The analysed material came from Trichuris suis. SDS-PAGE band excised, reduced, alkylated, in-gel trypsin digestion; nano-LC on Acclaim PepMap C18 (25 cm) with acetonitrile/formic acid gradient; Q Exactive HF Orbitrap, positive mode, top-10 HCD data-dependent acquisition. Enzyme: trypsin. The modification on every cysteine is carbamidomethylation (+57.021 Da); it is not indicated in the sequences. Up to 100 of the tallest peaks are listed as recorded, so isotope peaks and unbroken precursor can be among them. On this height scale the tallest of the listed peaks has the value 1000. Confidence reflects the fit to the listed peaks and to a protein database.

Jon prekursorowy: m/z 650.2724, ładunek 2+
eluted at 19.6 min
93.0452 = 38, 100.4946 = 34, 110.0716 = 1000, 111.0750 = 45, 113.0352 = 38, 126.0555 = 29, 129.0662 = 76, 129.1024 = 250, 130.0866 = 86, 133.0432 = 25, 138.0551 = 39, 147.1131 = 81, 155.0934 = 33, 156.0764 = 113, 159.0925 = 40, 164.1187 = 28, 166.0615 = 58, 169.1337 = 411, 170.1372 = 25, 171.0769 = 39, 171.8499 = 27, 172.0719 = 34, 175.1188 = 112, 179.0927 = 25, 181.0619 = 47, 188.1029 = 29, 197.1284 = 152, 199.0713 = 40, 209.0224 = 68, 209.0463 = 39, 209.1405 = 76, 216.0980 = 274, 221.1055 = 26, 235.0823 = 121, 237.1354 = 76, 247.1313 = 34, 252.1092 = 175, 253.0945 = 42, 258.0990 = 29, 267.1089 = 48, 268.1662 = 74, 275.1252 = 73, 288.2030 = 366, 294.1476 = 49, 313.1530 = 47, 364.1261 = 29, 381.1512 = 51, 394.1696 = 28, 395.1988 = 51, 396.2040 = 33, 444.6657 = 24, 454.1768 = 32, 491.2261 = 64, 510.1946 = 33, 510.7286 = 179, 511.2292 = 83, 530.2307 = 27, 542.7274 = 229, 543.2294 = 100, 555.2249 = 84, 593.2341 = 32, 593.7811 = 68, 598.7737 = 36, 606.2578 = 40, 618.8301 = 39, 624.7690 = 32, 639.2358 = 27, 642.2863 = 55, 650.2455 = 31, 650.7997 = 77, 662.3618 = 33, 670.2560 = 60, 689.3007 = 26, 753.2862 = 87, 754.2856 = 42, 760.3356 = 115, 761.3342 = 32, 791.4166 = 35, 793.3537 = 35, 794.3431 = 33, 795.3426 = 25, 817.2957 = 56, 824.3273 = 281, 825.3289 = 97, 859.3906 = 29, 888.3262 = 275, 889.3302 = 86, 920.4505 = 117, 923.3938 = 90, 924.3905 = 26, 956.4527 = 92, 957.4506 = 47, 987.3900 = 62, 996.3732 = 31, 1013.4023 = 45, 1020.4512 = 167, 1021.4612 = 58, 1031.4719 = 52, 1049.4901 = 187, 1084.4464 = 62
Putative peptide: TNPVAM[Oxidation]DTCM[Oxidation]K - 0.99
Elemental formula: C50H86N14O20S3 | Share of listed intensity explained: 38% | Cleavages seen: 9 of 10 | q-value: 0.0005 | Taxon: Trichuris suis | Precursor neutral mass: 1298.530 Da
Fragment assignments:
ion	m/z
y1-H2O	129.10
y1-NH3	130.09
imm. C(cam)	133.04
y1	147.11
a2	188.10
b2-NH3	199.07
b2	216.10
y2	294.15
b3	313.15
b4-NH3	395.20
y7²⁺	444.67
y3	454.18
y4-CH4SO	491.23
y9-CH4SO²⁺	510.73
y9-CH4SO²⁺ M+1	511.23
y9²⁺	542.73
y9²⁺ M+1	543.23
y4	555.22
y5-CH4SO	606.26
y5	670.26
y6-CH4SO	753.29
y6-CH4SO M+1	754.29
y6	817.30
y7-CH4SO	824.33
y7-CH4SO M+1	825.33
y7	888.33
y7 M+1	889.33
y8-CH4SO	923.39
y8-CH4SO M+1	924.39
y8	987.39
y9-CH4SO	1020.45
y9-CH4SO M+1	1021.46
y9	1084.45